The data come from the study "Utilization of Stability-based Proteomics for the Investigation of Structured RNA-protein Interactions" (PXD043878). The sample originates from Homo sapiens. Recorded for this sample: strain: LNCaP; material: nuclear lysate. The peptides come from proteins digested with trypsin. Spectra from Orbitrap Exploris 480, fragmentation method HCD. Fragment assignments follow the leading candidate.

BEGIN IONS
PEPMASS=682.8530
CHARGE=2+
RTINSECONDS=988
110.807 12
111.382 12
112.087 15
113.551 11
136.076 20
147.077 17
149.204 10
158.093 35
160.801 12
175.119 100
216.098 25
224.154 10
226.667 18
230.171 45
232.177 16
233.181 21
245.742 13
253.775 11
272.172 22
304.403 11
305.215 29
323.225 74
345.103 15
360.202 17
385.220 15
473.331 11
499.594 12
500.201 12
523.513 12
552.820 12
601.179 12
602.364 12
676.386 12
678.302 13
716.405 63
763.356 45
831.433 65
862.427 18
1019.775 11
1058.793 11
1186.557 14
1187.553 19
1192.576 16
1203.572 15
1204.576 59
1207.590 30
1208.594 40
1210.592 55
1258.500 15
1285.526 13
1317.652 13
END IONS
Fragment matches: {"y1 +R": 175.119, "y5": 602.364, "y6 +N": 716.405, "y7 +D": 831.433, "b4": 763.356, "b5 +V": 862.427, "y1-NH3": 158.093, "y3-NH3": 385.220, "int. DDN": 345.103, "immonium R-NH3": 112.087, "tag ion": 305.215}
Candidate peptides:
1. (tmtpro)-NDDNVTQVR (prob. 99%)
Elemental formula: C49[13C]7H94N16[15N]2O21
Calculated mass: 1363.7016 Da
Explained intensity: 34%
Cleavages seen: 5 of 8
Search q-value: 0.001
Stretches of unproven order: N1-D2, T6-V8